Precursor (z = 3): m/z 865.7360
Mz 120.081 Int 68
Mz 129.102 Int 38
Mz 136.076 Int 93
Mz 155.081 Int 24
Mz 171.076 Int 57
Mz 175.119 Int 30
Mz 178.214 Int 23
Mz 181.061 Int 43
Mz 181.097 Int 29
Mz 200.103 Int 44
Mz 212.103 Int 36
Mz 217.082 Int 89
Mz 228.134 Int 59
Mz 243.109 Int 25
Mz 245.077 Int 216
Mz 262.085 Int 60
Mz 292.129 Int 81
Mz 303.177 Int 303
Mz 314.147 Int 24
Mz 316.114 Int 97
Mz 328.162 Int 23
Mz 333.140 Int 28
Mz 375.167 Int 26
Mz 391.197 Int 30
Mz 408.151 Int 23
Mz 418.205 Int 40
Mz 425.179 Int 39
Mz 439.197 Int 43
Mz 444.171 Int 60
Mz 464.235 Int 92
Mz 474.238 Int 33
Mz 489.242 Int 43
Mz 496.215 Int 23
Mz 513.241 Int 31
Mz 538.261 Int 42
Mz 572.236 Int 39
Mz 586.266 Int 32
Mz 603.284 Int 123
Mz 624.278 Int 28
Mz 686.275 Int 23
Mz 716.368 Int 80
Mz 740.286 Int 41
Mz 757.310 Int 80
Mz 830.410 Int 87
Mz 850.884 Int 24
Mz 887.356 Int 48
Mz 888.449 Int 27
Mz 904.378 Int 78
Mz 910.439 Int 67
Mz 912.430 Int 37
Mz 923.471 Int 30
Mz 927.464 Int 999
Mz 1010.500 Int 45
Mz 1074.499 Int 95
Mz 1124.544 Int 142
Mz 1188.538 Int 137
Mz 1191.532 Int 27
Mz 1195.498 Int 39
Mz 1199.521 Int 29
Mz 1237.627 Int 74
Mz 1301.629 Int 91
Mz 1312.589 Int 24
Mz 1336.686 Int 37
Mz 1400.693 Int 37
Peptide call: DEAQQNAFYQVLNM[+15.9949]PNLNADQR
How sure: 0.99
Runners-up: none found
Mods: oxidation on M14 | Molecular formula: C109H167N33O39S | Theoretical neutral mass: 2594.1820 Da | Mass error: +1.6 ppm | Organism: Staphylococcus aureus | Order not shown by the fragments: D1-E2, Y9-Q10
Explained peaks:
- 175.12: y1
- 303.18: y2
- 418.21: y3
- 489.24: y4
- 603.28: y5
- 716.37: y6
- 830.41: y7
- 927.46: y8
- 464.24: y8++
- 1074.50: y9
- 1188.54: y10
- 1301.63: y11
- 1400.69: y12
- 245.08: b2
- 316.11: b3
- 444.17: b4
- 572.24: b5
- 686.28: b6
- 757.31: b7
- 904.38: b8
- 1195.50: b10
- 910.44: y8-NH3
- 1010.50: y9-CH4SO
- 1124.54: y10-CH4SO
- 1237.63: y11-CH4SO
- 740.29: b7-NH3
- 887.36: b8-NH3
- 217.08: a2
- 200.10: AQ internal
- 212.10: PN internal
- 228.13: QV internal
- 243.11: QN internal
- 262.09: NM[+15.9949] internal
- 292.13: YQ internal
- 314.15: QNA internal
- 328.16: AQQ internal
- 375.17: LNM[+15.9949] internal
- 391.20: YQV internal
- 439.20: FYQ internal
- 474.24: VLNM[+15.9949] internal
- 496.22: NAFY internal
- 120.08: immonium F
- 136.08: immonium Y

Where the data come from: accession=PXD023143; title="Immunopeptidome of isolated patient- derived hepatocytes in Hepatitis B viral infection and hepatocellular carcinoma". The biological material was derived from Homo sapiens. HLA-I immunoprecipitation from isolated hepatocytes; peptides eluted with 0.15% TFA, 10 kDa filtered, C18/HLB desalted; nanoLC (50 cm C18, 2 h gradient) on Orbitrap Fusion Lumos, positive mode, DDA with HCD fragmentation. Conditions of this sample: extract: HLA-I bound peptides (immunoprecipitation). The experiment did not involve protease digestion of the sample. Run on Orbitrap Fusion Lumos, fragmented with HCD.